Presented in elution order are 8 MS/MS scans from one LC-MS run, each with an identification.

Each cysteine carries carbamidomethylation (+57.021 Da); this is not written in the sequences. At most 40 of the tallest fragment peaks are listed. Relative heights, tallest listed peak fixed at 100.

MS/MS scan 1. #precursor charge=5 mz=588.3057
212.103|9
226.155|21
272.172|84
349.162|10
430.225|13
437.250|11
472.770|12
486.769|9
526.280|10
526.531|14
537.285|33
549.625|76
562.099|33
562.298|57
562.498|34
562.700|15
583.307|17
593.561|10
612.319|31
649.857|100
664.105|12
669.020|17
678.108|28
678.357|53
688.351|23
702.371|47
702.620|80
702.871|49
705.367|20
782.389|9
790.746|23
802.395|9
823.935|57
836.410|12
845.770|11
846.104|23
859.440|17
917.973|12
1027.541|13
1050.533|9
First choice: MPGGPKPGGGPGLSTPGGHPKPPHR(+14.02)GGGEPR [fairly high]
Ion assignments: internal PGG at 212.10, internal PK at 226.16, y2 at 272.17, internal PGGH at 349.16, internal PGGPK at 437.25, y10^2 at 537.29, y16^3 at 549.63, y30^5 at 562.10, y30^5 isotope at 562.30, y30^5 2nd isotope at 562.50, y30^5 3rd isotope at 562.70, y17^3 at 583.31, y18^3 at 612.32, y12^2 at 649.86, y20^3 at 669.02, y25^3 at 790.75, y16^2 at 823.94, b10 at 836.41, y18^2 at 917.97

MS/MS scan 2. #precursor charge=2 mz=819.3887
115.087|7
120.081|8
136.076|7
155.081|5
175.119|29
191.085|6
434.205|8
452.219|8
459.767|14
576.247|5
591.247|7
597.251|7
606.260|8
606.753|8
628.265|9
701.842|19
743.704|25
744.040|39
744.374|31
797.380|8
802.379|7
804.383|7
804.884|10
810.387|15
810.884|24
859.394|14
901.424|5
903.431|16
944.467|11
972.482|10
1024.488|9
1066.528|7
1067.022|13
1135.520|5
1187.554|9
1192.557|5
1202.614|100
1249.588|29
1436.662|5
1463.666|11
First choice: SMR(+14.02)GGYIGSTYFER [high]
Ion assignments: F immonium at 120.08, Y immonium at 136.08, y1 at 175.12, a2 at 191.09, y3-NH3 at 434.21, y12-NH3^2 at 701.84, y6 at 802.38, precursor-H2O^2 at 810.39, precursor-NH3^2 at 810.88, y7 at 859.39, y8 at 972.48, b10 at 1024.49, b11 at 1187.55, y10 at 1192.56, y11 at 1249.59, b13 at 1463.67

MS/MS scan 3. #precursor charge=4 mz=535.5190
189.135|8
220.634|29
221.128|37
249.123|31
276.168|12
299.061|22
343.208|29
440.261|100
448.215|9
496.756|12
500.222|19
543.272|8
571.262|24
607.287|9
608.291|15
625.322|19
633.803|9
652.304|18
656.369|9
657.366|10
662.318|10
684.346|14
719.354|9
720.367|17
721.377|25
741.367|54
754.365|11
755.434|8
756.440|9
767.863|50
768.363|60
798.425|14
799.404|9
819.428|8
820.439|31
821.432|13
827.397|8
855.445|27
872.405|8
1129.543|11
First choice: EPGPHALGMSGLHGPNFPGPR(+14.02) [fairly high]
Ion assignments: y1 at 189.14, y4^2 at 220.63, y3 at 343.21, y4 at 440.26, y9^2 at 496.76, b5-H2O at 500.22, b6-H2O at 571.26, y12^2 at 625.32, b13-H2O^2 at 633.80, b14-H2O^2 at 662.32, b7-H2O at 684.35, y14^2 at 719.35, b8-H2O at 741.37, b16-H2O^2 at 767.86, b16-H2O^2 isotope at 768.36, y7 at 798.43, y8 at 855.45, b9-H2O at 872.41, b12-H2O at 1129.54

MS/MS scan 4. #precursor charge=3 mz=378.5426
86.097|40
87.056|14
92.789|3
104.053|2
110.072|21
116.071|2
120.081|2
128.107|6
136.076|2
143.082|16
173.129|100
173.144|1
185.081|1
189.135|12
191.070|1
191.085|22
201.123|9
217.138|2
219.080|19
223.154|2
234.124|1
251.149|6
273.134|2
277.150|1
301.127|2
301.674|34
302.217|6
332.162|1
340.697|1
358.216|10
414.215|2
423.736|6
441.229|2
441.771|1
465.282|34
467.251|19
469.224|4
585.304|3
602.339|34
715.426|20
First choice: SLSMLHYIR(+14.02) [high]
Ion assignments: L/I immonium at 86.10, M immonium at 104.05, H immonium at 110.07, Y immonium at 136.08, a2 at 173.13, y1 at 189.14, internal SM-CO at 191.09, b2 at 201.12, internal SM at 219.08, internal LH-CO at 223.15, internal LH at 251.15, internal HY-CO at 273.13, internal HY at 301.13, y4^2 at 301.67, y2 at 302.22, internal LSM at 332.16, y5^2 at 358.22, internal LHY at 414.22, y6^2 at 423.74, y3 at 465.28, y7^2 at 467.25, internal SMLH at 469.22, y4 at 602.34, y5 at 715.43

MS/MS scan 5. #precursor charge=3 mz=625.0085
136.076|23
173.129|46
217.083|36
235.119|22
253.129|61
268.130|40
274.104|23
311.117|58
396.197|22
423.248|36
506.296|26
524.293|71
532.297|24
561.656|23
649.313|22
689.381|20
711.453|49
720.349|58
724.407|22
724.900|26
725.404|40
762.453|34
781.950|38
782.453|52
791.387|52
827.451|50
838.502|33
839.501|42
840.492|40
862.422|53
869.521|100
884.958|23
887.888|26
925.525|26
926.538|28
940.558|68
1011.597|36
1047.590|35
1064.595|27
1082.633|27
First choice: (+42.01)-MHPAGLAAAAAGTPR(+14.02)LPSK [fairly high]
Ion assignments: b2 at 311.12, b8^2 at 396.20, y10^2 at 506.30, b6 at 649.31, y6 at 711.45, b7 at 720.35, y17^2 at 781.95, y17^2 isotope at 782.45, b8 at 791.39, b9 at 862.42, y8 at 869.52, y9 at 940.56, y10 at 1011.60, y11 at 1082.63

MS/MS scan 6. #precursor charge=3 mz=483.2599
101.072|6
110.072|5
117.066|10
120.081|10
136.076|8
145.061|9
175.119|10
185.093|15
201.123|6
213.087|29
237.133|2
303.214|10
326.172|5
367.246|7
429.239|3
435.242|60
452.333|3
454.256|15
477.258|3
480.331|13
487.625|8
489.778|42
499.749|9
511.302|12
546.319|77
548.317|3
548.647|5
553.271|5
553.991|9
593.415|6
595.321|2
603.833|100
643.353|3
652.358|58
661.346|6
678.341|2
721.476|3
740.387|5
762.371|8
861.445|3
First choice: GSPDLAALR(+14.02)GSFSR [high]
Ion assignments: a2 at 117.07, F immonium at 120.08, b2 at 145.06, y1 at 175.12, internal SP at 185.09, internal PD at 213.09, internal PDL at 326.17, y12^3 at 435.24, y8^2 at 454.26, precursor-H2O^3 at 477.26, y9^2 at 489.78, y10^2 at 546.32, y5 at 553.27, y11-NH3^2 at 595.32, y11^2 at 603.83, y12-H2O^2 at 643.35, y12^2 at 652.36

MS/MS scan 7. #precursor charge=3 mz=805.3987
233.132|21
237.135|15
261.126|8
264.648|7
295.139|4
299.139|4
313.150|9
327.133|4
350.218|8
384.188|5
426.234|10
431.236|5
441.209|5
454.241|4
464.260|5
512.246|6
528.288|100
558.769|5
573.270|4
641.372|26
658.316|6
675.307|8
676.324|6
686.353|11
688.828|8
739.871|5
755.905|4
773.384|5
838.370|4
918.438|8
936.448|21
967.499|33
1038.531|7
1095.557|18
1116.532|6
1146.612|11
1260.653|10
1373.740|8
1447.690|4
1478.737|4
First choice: M(+15.99)IPSQISYPASQGAYYIPGQGR(+14.02) [high]
Ion assignments: a2 at 233.13, b2 at 261.13, y5^2 at 264.65, internal PSQ-H2O at 295.14, internal YY-CO at 299.14, internal PSQ at 313.15, internal YY at 327.13, internal PASQ at 384.19, internal IPSQ at 426.23, y4 at 431.24, internal PASQG at 441.21, internal PASQGA at 512.25, y5 at 528.29, b5 at 573.27, y6 at 641.37, b6 at 686.35, y14^2 at 739.87, b7 at 773.38, b8-H2O at 918.44, b8 at 936.45, y8 at 967.50, y9 at 1038.53, y10 at 1095.56, b14 at 1447.69, y14 at 1478.74

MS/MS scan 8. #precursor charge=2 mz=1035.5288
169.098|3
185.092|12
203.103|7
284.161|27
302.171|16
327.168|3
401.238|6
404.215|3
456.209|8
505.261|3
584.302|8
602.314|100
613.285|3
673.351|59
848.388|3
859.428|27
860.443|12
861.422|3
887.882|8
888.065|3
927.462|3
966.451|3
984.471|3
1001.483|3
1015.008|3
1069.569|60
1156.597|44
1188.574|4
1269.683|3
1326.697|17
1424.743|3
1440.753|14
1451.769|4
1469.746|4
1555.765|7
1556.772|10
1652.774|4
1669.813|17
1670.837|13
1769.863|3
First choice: TTVVNDNGLSPIWAPTQEK [high]
Ion assignments: internal AP at 169.10, b2-H2O at 185.09, b2 at 203.10, b3-H2O at 284.16, b3 at 302.17, internal PTQ at 327.17, b4 at 401.24, y3 at 404.22, internal PTQE at 456.21, y4 at 505.26, y5-H2O at 584.30, y5 at 602.31, b6-NH3 at 613.29, y6 at 673.35, y7 at 859.43, b10-NH3 at 984.47, b10 at 1001.48, y9 at 1069.57, y10 at 1156.60, y11 at 1269.68, y12 at 1326.70, y13 at 1440.75, y14 at 1555.77, y14 isotope at 1556.77, y15-NH3 at 1652.77, y15 at 1669.81

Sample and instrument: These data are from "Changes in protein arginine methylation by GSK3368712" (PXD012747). This one is from Homo sapiens. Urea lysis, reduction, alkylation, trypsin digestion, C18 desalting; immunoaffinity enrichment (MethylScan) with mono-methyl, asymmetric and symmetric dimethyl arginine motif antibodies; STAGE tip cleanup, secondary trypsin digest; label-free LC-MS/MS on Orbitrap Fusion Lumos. Proteolytic enzyme: trypsin. The fragments were produced by HCD.